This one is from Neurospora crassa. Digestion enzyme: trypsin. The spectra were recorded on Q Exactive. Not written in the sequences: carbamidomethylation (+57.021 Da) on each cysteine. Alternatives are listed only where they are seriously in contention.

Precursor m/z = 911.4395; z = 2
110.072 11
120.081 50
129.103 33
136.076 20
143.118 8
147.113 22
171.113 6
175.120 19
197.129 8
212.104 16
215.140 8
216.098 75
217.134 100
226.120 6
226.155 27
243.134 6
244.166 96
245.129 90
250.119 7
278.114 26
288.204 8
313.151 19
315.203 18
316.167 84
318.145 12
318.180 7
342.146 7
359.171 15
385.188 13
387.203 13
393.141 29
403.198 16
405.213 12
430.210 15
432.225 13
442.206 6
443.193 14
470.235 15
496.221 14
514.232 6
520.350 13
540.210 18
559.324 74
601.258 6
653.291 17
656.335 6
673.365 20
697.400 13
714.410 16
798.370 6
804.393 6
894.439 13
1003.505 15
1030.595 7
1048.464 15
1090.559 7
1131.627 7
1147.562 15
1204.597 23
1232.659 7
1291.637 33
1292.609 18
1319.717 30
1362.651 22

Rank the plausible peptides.
1. TNPFASGGSGSSVNPFAPK (confidence 99%)

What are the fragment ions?
  147.113 y1
  244.166 y2
  315.203 y3
  559.324 y5
  673.365 y6
  1090.559 y11
  1204.597 y13
  1291.637 y14
  216.098 b2
  313.151 b3
  129.103 y1-18
  226.155 y2-18
  656.335 y6-17
  442.206 b4-18
  443.193 b4-17
  514.232 b5-17
  601.258 b6-17
  316.167 internal PFA
  359.171 internal NPF
  403.198 internal PFAS
  430.210 internal NPFA
  120.081 immonium F

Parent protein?
PDCD2 C terminal domain-containing protein (NCU09708, Q7S2R8), residues 162 to 180.

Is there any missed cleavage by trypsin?
No missed sites.

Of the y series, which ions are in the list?
y1, y2, y3, y5, y6, y11, y13 and y14.

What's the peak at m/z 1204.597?
The ion observed at m/z 1204.597 is y13. It represents the last 13 residues (GGSGSSVNPFAPK), charge 1+.